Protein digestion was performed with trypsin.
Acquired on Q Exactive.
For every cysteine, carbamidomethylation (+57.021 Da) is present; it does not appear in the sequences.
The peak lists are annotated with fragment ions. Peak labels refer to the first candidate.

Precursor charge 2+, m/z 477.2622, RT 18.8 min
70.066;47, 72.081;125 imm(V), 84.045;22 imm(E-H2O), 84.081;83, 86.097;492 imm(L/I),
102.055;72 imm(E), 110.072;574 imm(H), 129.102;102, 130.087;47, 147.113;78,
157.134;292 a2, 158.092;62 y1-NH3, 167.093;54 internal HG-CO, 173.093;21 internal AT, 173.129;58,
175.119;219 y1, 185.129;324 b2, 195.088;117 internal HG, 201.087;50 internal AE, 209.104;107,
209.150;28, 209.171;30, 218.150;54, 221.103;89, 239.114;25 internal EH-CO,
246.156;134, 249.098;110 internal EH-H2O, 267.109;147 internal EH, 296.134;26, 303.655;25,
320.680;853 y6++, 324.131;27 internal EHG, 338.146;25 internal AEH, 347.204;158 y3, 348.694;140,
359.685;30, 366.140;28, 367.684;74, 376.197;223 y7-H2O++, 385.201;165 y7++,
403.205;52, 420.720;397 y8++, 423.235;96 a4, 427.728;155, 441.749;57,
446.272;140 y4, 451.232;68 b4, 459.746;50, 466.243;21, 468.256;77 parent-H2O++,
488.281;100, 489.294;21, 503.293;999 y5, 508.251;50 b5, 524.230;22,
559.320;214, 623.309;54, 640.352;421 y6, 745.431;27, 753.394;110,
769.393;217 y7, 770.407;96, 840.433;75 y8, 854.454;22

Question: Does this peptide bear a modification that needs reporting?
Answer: No, nothing to report.

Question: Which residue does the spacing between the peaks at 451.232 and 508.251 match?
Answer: Taking the difference yields 57.019, in agreement with glycine (G), residue mass 57.021.

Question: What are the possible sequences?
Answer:
#1 LAEHGVATR: 0.99

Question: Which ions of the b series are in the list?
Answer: b2, b4 and b5.

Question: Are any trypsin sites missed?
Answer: None were missed.